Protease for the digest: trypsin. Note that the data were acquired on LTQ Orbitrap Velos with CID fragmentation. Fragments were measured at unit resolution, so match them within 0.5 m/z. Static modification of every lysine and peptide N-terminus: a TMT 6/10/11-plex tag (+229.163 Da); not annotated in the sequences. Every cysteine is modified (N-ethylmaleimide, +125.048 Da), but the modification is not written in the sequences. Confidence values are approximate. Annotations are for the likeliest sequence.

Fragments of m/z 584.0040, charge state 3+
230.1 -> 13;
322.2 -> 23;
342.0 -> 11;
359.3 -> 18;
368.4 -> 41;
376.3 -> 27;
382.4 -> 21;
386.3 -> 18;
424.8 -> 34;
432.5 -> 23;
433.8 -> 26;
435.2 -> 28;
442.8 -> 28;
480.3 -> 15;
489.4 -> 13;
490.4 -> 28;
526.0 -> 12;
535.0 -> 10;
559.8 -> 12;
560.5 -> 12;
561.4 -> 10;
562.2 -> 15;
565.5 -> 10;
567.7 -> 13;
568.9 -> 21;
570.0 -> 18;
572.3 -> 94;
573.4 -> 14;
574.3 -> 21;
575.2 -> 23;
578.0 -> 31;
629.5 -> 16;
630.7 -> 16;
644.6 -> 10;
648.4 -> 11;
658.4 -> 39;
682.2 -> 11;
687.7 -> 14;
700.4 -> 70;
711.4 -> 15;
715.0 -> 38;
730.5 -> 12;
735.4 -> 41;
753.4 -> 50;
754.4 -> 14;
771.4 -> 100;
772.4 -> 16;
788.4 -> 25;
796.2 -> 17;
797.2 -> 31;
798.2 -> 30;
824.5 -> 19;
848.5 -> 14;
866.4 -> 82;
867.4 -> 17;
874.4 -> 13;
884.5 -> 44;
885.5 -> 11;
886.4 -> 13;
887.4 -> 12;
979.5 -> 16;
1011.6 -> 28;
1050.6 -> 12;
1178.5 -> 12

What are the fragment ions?
y6: 771.4
y4: 572.3
b6: 866.4
y5: 700.4
b5: 753.4
y7: 884.5
b5-H2O: 735.4
b10 2+: 658.4
b11 2+: 715.0
precursor-H2O 3+: 578.0
y3: 435.2
y7 2+: 442.8
b7 2+: 490.4
b6 2+: 433.8
b12 2+: 788.4
y2: 322.2
y6 2+: 386.3
b6 M+1: 867.4
b7: 979.5
y6 M+1: 772.4
b2: 480.3
b5 M+1: 754.4
y4 M+1: 573.4
b6-H2O: 848.5
b8 2+: 526.0
b8: 1050.6
b9: 1178.5
y7 M+1: 885.5

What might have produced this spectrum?
SYVSSLLAQHLFR [almost certain, 99%]

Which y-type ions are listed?
y2, y3, y4, y5, y6 and y7.